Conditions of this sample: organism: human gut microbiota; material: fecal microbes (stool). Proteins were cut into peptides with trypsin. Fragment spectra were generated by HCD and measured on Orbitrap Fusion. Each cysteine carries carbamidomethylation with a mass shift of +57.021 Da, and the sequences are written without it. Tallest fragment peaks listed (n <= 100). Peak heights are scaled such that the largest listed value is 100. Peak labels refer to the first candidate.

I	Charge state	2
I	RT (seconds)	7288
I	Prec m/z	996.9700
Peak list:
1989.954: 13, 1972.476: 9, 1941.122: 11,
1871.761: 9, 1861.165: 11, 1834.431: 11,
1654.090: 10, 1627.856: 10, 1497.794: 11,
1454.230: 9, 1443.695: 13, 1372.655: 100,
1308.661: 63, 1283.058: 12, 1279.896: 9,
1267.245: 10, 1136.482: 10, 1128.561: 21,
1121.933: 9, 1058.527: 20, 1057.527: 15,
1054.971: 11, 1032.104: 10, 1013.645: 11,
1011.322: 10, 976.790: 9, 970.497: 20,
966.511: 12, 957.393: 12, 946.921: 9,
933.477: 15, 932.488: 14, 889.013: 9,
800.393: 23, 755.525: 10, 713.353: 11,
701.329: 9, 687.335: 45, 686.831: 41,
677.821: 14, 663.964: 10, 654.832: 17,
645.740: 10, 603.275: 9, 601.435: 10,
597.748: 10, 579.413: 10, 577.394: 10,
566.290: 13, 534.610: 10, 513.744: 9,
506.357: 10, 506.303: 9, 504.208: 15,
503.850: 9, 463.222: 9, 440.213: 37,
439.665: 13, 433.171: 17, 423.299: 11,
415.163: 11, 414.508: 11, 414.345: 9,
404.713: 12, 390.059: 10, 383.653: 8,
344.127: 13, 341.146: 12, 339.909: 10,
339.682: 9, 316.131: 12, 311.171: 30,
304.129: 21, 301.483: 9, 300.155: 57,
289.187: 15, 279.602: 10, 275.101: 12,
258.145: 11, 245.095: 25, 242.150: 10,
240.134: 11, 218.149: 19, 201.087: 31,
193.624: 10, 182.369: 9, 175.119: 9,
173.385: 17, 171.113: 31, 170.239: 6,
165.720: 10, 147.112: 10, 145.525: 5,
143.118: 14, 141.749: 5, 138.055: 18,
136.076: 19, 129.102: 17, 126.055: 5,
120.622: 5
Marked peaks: 129.102 y1-H2O | 136.076 imm(Y) | 143.118 a2 | 147.112 y1 | 171.113 b2 | 218.149 y2 | 240.134 internal-SGL-H2O | 258.145 internal-SGL | 289.187 y3 | 300.155 b3 | 316.131 internal-APM(ox) | 463.222 b4 | 566.290 y5 | 603.275 b6-H2O | 654.832 y13-CH4SO++ | 677.821 y13-H2O++ | 686.831 y13++ | 687.335 y13++ isotope | 713.353 y6 | 800.393 y7 | 970.497 y9 | 1057.527 y10 | 1128.561 y11 | 1308.661 y13-CH4SO | 1372.655 y13 | 1443.695 y14
Best candidate: VAEYSAPM(ox)ASGLSFNYAAK - very strong
Formula: C89H133N21O29S
Mass error: -2.2 ppm
Share of listed intensity explained: 42%
Bonds covered: 14 of 18